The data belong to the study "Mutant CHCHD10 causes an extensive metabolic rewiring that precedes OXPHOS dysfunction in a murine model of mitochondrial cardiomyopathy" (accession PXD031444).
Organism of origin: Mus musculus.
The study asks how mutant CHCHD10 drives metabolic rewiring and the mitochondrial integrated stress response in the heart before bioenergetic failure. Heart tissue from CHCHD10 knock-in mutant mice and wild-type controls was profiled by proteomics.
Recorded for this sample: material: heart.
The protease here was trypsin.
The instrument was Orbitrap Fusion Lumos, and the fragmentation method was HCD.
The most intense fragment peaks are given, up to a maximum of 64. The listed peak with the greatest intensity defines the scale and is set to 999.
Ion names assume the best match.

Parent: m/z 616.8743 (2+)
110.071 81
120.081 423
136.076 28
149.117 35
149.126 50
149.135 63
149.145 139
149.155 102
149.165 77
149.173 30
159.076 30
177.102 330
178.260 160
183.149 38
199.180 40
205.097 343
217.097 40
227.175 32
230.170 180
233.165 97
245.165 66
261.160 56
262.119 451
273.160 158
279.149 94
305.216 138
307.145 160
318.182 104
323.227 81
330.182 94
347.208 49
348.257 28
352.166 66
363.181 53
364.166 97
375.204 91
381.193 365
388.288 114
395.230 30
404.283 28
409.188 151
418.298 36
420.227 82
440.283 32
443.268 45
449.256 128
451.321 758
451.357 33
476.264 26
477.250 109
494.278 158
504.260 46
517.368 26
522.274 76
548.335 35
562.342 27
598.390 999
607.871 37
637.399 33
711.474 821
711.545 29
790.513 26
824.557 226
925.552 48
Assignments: 598.390 (y2), 711.474 (y3), 451.321 (y1), 262.119 (b3), 120.081 (imm(F)), 381.193 (a4), 205.097 (b2), 177.102 (a2), 824.557 (y4), 494.278 (a5), 409.188 (b4), 305.216 (tag ion), 318.182 (int GFI), 233.165 (int FI-CO), 522.274 (b5), 352.166 (int FGF), 261.160 (int FI), 504.260 (b5-H2O), 199.180 (int IL-CO), 607.871 (prec-H2O^2), 227.175 (int IL)
Candidates:
- GFGFILFK(tmtpro) [99%]
Modifications: a TMTpro tag on K8
Monoisotopic mass: 1231.7290 Da
Precursor error: +4.1 ppm
Explained intensity: 66%
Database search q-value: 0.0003
Organism: Mus musculus
Stretches of unproven order: G1-F2